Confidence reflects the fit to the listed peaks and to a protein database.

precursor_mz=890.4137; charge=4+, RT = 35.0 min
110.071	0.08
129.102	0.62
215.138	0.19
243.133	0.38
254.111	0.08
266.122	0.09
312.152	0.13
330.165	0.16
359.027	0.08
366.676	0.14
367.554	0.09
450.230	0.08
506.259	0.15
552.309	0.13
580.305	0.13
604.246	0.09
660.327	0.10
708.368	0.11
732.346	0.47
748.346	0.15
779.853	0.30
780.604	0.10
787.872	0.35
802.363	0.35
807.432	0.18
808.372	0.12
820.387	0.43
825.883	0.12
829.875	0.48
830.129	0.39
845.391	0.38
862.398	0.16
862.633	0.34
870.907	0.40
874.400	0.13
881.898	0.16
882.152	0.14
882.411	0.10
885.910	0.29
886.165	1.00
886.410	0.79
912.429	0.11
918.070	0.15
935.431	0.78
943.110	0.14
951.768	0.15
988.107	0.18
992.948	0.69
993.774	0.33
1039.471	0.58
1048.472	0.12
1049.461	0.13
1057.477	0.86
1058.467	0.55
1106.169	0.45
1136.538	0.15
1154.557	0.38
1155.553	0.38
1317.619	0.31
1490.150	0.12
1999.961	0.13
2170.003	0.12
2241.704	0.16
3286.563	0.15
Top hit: LESIHQVMSEYKEN[Deamidated]ETPRNPQNSNPEGTSNK [very strong]
Modifications: deamidation on N14
Molecular formula: C147H232N44O57S
Explained intensity: 79%
Bond coverage: 16 of 30
Observed mass: 3557.626 Da
Order not fixed by the main ion series: L1-E2, S9-E10, P17-N24, P25-E26, G27-K31
Peaks accounted for: p-NH3++++ = 886.165, y(19)++ = 1057.477, p-NH3++++ 13C = 886.410, y(17)++ = 935.431, y(18)++ = 992.948, y(1)-H2O+ = 129.102, y(27)+++ = 1039.471, y(29)++++ = 829.875, y(7)+ = 732.346, y(29)+++ = 1106.169, y(15)++ = 820.387, y(16)++ = 870.907, y(29)++++ 13C = 830.129, b(10)+ 13C = 1155.553, b(2)+ = 243.133, b(14)++ = 845.391, b(10)+ = 1154.557, b(13)++ = 787.872, y(21)+++ = 802.363, y(26)+++ = 993.774, b(11)+ = 1317.619, p-H2O++++ = 885.910, a(2)+ = 215.138, b(7)+ = 807.432, b(3)+ = 330.165, y(16)-NH3++ = 862.398, b(10)-H2O+ = 1136.538, y(24)+++ = 918.070, y(5)+ = 506.259, b(24)+++ = 943.110, y(7)++ = 366.676, a(5)+ = 552.309, y(23)+++ = 874.400, b(5)+ = 580.305, b(3)-H2O+ = 312.152, y(19)-H2O++ = 1048.472, y(26)++ = 1490.150, b(6)+ = 708.368, HQ internal = 266.122, H immonium = 110.071

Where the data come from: The sample was obtained from Homo sapiens. Protease used: trypsin. Fragmentation was done with HCD.